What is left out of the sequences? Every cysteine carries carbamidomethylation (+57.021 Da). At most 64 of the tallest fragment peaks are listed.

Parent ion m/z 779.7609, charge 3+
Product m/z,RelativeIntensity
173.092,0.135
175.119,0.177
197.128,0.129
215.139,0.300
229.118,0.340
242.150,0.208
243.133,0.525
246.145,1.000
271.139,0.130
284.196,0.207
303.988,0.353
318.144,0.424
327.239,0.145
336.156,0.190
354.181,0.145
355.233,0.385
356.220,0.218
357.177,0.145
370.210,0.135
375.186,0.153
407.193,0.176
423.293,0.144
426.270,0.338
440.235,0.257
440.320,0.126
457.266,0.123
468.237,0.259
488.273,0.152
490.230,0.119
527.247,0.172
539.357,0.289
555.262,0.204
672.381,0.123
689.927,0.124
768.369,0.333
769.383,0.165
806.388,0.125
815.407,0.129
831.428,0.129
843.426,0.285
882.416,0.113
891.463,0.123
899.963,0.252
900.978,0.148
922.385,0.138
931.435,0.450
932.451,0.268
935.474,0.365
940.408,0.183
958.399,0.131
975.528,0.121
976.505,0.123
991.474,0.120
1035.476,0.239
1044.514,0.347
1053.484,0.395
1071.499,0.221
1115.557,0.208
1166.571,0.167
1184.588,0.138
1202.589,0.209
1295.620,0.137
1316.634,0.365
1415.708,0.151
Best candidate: LGLALAIGGGVVNSALYNVDAGHR
Probability: 99%
Mods: none
Elemental formula: C103H169N31O31
Theoretical neutral mass: 2336.2601 Da
Mass error: +0.3 ppm
Matched intensity: 37%
Protein: Prohibitin 1 isoform X1 (phb, A0AC58IDC6)
Location: 11-34
Observed mass: 2336.261 Da
Order not shown by the fragments: L1-L3, G8-V11, N18-V19, A21-H23
Assignments: 175.119 y_1 | 440.235 y_4 | 555.262 y_5 | 768.369 y_7 | 931.435 y_8 | 1044.514 y_9 | 1115.557 y_10 | 1202.589 y_11 | 1316.634 y_12 | 1415.708 y_13 | 843.426 y_17^2 | 899.963 y_18^2 | 935.474 y_19^2 | 284.196 b_3 | 355.233 b_4 | 539.357 b_6 | 1184.588 y_11-18 | 806.388 y_16-17^2 | 327.239 a_4 | 242.150 GLA internal | 271.139 GGGV internal | 370.210 GVVN internal

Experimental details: Species: Danio rerio. Sample conditions: material: photoreceptor outer segments (retina); genotype: bbs1 knockout; time: adult, 5 months; extract: sucrose gradient enriched outer segments. Enzyme: trypsin. Mass spectrometer: Q Exactive HF. Fragmentation method: HCD.